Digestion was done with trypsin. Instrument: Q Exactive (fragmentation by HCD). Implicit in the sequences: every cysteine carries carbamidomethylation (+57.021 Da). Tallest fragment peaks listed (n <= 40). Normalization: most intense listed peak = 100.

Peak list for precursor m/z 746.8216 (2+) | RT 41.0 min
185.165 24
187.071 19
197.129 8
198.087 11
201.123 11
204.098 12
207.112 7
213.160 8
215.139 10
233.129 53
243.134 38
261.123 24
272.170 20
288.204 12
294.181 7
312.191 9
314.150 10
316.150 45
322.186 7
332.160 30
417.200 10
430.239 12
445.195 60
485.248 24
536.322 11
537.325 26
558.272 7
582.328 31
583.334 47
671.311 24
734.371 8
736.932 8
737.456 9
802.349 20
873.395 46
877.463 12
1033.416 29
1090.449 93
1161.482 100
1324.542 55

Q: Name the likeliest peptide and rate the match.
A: APYAGCAMGEYFR (very strong)

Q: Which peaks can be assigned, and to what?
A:
mz,ion
187.071,GE internal
233.129,PY-CO internal
261.123,PY internal
314.150,b3-H2O
322.186,y2
332.160,b3
485.248,y3
671.311,y5
802.349,y6
873.395,y7
1033.416,y8
1090.449,y9
1161.482,y10
1324.542,y11

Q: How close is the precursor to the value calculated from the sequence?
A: With a calculated m/z of 746.8210, the error comes to +0.8 ppm.